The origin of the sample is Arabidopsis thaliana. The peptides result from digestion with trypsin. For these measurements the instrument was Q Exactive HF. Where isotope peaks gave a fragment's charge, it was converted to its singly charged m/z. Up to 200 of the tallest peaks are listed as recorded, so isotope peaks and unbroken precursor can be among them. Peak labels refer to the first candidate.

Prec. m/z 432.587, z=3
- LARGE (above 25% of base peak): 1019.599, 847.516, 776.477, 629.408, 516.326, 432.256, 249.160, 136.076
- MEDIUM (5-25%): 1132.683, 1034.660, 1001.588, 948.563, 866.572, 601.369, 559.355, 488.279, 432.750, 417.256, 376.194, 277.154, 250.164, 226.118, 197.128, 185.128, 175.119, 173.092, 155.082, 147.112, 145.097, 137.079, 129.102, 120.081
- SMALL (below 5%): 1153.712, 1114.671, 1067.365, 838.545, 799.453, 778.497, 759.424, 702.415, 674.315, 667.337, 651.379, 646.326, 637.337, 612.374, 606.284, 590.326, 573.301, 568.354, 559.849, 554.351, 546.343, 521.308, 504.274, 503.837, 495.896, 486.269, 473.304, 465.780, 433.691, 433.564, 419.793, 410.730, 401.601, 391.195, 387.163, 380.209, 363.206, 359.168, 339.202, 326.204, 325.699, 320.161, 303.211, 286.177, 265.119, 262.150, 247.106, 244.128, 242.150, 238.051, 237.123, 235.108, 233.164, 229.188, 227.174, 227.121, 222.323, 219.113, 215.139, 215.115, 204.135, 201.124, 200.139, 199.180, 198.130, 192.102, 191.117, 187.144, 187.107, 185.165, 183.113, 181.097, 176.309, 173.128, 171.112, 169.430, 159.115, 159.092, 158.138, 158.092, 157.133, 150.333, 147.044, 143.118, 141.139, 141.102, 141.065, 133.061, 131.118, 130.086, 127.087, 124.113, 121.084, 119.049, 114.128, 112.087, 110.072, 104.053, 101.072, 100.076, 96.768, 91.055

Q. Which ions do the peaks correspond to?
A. immonium Y at 136.076, a2 at 249.160, y6 at 776.477, y7 at 847.516, y9 at 1019.599, y5 at 629.408, y4 at 516.326, y8 at 948.563, immonium F at 120.081, internal ATA-H2O at 226.118, y1 at 175.119, y3 at 417.256, internal AT at 173.092, b2 at 277.154, internal AT-CO at 145.097, y10 at 1132.683, internal AT-H2O at 155.082, y9-H2O at 1001.588, immonium Y isotope at 137.079, a2 isotope at 250.164, internal LA at 185.128, internal LA-CO at 157.133, internal AF-CO at 191.117, internal ATAF at 391.195, internal AF at 219.113, internal TAF at 320.161, internal ATA at 244.128, y2 at 303.211, y10-H2O at 1114.671, y8-H2O 2+ at 465.780, internal LAT at 286.177, y1-NH3 at 158.092, immonium F isotope at 121.084, internal ATA-H2O isotope at 227.121, immonium R-NH3 at 112.087, internal LA-CO isotope at 158.138

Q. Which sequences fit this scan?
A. YLATAFIVNKR, probability 99%

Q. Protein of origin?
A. Eukaryotic translation initiation factor 3 subunit E (TIF3E1, Q9C5Z3), residues 257 to 267.